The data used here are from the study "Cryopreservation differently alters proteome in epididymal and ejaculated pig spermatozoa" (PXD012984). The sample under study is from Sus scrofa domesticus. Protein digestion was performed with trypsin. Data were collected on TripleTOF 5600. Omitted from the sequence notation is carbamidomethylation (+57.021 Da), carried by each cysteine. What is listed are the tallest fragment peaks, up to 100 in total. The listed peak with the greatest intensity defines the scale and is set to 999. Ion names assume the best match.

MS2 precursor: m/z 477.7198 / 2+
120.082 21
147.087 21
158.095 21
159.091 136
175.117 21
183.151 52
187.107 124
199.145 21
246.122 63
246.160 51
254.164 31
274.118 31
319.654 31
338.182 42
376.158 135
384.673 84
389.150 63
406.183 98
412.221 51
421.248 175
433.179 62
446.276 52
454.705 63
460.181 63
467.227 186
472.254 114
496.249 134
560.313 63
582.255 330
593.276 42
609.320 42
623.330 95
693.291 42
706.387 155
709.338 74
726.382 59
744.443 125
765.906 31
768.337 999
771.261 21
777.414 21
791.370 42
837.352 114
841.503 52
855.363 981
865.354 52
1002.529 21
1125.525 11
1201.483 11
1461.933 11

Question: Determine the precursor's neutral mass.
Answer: The calculation (m/z − 1.00728) × 2 returns 953.425 Da.

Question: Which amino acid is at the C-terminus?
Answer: Residue: arginine (R).

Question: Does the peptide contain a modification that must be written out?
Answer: No modifications to list.

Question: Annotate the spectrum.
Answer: 158.095 is y1-NH3 | 159.091 is immonium W | 175.117 is y1 | 187.107 is b2 | 246.122 is SW-CO internal | 274.118 is SW internal | 338.182 is y2 | 376.158 is y5-NH3^2 | 384.673 is y5^2 | 467.227 is y3 | 582.255 is y4 | 768.337 is y5 | 837.352 is y6-H2O | 855.363 is y6

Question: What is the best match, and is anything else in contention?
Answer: VSWDEYR
Estimated confidence: very high, 99%
Also possible: nothing close

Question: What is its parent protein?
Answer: 45 kDa calcium-binding protein (SDF4, A0A8D1JW90), residues 273 to 279 (other genes whose proteins hold it: 1).